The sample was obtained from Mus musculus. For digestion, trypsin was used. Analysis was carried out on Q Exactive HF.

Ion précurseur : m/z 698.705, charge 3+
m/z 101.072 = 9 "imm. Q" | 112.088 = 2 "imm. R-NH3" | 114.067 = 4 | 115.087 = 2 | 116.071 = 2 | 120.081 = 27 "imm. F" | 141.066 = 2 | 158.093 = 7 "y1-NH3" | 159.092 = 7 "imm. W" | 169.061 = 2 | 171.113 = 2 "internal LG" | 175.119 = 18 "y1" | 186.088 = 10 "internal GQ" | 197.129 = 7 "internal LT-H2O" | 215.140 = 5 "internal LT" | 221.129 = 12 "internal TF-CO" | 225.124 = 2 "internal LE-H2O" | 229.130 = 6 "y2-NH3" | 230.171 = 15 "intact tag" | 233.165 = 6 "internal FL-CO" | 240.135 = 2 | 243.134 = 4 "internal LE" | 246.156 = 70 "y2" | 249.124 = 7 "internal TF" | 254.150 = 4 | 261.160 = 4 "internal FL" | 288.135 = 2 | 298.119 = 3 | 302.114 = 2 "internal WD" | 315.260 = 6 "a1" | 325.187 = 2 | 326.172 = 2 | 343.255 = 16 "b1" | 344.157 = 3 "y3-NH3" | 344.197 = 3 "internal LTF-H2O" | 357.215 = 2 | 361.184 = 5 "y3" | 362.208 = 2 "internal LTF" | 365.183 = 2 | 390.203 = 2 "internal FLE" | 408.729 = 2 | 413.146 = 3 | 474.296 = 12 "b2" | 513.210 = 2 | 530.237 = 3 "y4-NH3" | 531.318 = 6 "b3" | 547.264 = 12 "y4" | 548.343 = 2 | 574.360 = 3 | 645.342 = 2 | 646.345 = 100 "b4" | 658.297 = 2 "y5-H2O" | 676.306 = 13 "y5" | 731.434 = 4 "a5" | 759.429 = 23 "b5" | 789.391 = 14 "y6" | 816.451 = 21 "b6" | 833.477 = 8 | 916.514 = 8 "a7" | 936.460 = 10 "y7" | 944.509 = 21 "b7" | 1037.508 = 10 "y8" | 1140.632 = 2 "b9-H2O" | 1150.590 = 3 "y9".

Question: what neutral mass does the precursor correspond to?
2093.093 Da, calculated as (m/z − 1.00728) × 3.

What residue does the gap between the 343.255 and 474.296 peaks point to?
gap=131.041; residue=methionine (M); residue mass=131.040

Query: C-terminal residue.
R, that is, arginine.

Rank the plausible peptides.
(tmt)-LMGDLGQLTFLEWDAR
P(correct): 99%
Runners-up: n/a

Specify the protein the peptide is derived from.
NADH dehydrogenase [ubiquinone] 1 alpha subcomplex subunit 9, mitochondrial (Ndufa9, Q9DC69), residues 96 to 111.